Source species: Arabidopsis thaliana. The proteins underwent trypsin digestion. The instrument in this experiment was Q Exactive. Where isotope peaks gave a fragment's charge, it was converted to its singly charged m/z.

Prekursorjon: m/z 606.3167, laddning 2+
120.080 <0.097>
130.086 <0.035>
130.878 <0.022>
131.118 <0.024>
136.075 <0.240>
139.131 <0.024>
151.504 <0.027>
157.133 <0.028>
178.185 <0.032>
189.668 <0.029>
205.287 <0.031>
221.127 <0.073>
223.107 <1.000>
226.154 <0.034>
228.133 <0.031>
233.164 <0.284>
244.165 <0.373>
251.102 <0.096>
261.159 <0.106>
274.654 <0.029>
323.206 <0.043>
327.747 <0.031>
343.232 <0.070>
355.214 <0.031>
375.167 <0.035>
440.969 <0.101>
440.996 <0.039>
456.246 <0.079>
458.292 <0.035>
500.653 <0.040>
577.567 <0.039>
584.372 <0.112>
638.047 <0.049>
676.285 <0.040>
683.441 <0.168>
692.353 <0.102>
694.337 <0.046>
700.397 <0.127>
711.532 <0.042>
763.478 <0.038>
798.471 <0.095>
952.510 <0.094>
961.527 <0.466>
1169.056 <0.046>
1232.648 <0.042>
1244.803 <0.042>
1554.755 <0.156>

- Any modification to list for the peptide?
  No reportable modification.

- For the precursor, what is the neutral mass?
  Subtract 1.00728 from the m/z and multiply the result by 2: 1210.619 Da.

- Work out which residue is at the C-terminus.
  It is lysine (K).

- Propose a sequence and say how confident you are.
  SYYDVLQVPK
Probability: 99%
Also possible: none found

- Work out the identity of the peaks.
  y1-NH3 130.086 | immonium Y 136.075 | a2 223.107 | y2-H2O 226.154 | QV internal 228.133 | y2 244.165 | b2 251.102 | y3 343.232 | DVLQ internal 456.246 | y5 584.372 | y6 683.441 | y7 798.471 | y8 961.527

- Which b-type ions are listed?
  b2.